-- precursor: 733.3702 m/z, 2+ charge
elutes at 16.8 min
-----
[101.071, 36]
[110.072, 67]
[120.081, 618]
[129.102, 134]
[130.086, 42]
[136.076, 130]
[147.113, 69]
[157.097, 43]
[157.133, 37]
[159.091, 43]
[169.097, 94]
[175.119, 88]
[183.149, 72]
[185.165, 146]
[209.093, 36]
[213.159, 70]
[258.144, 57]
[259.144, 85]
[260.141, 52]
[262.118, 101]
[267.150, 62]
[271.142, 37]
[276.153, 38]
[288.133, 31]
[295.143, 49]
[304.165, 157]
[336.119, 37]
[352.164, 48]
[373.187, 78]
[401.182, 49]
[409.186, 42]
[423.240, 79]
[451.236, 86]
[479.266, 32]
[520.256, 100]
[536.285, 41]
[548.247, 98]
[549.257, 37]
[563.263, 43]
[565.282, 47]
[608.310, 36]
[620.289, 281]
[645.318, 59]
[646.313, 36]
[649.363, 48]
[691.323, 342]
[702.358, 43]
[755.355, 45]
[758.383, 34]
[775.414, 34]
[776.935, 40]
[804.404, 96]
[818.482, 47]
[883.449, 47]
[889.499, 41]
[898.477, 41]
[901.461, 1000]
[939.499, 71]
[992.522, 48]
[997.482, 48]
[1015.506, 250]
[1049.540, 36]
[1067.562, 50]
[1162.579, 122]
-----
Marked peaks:
120.081 F immonium
129.102 a2
130.086 y1-NH3
147.113 y1
157.097 b2
258.144 y2-H2O
262.118 internal FN
267.150 internal FF-CO
276.153 y2
295.143 internal FF
304.165 b3
352.164 internal GFF
409.186 internal FFN
423.240 a4
451.236 b4
548.247 b5-NH3
563.263 y5
565.282 b5
620.289 y6
646.313 y12-H2O++
691.323 y7
758.383 b7-NH3
775.414 b7
804.404 y8
883.449 y9-H2O
901.461 y9
997.482 y10-H2O
1015.506 y10
1162.579 y11
Proposed peptide: VGFFNPIAGGTEEK
Confidence: 99%
Theoretical neutral mass: 1464.7249 Da
Error: +0.6 ppm
Explained intensity: 67%
Bonds covered: 10 of 13
Precursor neutral mass: 1464.726 Da
Order taken from the database: V1-G2, G10-E12

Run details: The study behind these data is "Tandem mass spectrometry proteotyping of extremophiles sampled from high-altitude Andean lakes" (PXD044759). Conditions of this sample: organism: unclassified Chromatiaceae bacterium; strain: isolate SS13; material: cells. Digestion enzyme: trypsin. Acquisition was done on Q Exactive HF.